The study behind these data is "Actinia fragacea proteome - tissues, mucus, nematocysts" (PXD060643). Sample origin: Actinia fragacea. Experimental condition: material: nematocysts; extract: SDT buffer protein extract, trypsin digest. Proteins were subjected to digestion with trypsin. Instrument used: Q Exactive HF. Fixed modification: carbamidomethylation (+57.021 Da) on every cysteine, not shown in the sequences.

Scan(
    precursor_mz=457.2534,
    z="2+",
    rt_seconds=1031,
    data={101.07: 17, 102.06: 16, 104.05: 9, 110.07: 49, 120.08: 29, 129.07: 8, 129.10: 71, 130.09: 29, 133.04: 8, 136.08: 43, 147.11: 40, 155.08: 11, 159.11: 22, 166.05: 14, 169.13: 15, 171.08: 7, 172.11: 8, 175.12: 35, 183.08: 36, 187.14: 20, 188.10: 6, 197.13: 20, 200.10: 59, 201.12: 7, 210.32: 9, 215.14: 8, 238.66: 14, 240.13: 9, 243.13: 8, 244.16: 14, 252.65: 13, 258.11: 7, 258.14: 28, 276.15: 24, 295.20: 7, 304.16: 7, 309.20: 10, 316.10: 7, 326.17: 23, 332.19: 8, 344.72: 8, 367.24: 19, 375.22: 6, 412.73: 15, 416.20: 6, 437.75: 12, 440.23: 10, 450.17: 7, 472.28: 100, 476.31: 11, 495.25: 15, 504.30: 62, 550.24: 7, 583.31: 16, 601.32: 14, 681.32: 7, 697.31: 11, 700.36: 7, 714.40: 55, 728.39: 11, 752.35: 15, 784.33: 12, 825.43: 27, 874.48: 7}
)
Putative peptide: AQLEPVEK 0.99
Formula: C40H68N10O14
Share of listed intensity explained: 47%
Cleavages seen: 6 of 7
Neutral mass: 912.492 Da
Residues whose order the peaks leave open: A1-Q2
Peak assignments:
* 101.07 = Imm-Q
* 102.06 = Imm-E
* 129.10 = y1-H2O
* 130.09 = y1-NH3
* 147.11 = y1
* 172.11 = a2
* 183.08 = b2-NH3
* 200.10 = b2
* 258.14 = y2-H2O
* 276.15 = y2
* 326.17 = int EPV
* 375.22 = y3
* 412.73 = y7-H2O^2
* 472.28 = y4
* 583.31 = y5-H2O
* 601.32 = y5
* 714.40 = y6
* 825.43 = y7-NH3